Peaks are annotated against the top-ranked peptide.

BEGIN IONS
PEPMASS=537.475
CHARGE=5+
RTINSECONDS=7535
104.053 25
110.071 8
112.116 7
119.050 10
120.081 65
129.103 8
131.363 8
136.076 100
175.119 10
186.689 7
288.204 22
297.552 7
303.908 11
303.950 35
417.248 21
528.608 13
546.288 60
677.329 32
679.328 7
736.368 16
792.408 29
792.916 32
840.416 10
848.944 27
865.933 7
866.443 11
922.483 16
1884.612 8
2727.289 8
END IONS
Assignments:
- 175.119: y_1 +R
- 288.204: y_2 +L
- 417.248: y_3 +E
- 546.288: y_4 +E
- 677.329: y_5 +M
- 792.408: b_14²⁺
- 528.608: b_14³⁺
- 848.944: b_15²⁺ +I
- 922.483: b_16²⁺ +F
- 104.053: M immonium
- 110.071: H immonium
- 120.081: F immonium
- 136.076: Y immonium
- 792.916: b_14²⁺ M+1
ID: KSADDFIDKHIAELIFYMEELR, probability 0.90
PTMs: none
Chemical formula: C122H187N29O37S
Monoisotopic mass: 2682.3363 Da
Explained intensity: 74%
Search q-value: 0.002
Protein's organism: Mus musculus
Precursor neutral mass: 2682.339 Da
Order taken from the database: K1-L14

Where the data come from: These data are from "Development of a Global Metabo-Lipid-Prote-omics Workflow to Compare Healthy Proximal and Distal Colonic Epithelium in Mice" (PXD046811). Taxonomy: Mus musculus. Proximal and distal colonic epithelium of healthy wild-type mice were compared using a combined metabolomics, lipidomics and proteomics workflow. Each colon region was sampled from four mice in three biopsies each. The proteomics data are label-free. MTBE/MeOH/NH4Cl extraction; protein pellet lysed in urea, reduced, alkylated, trypsin digested, C18 desalted; nanoLC Q Exactive HF-X, DDA, positive mode. Recorded for this sample: genotype: wild type; health: healthy. Proteins were proteolysed with trypsin. Data were collected with HCD fragmentation on Q Exactive HF-X.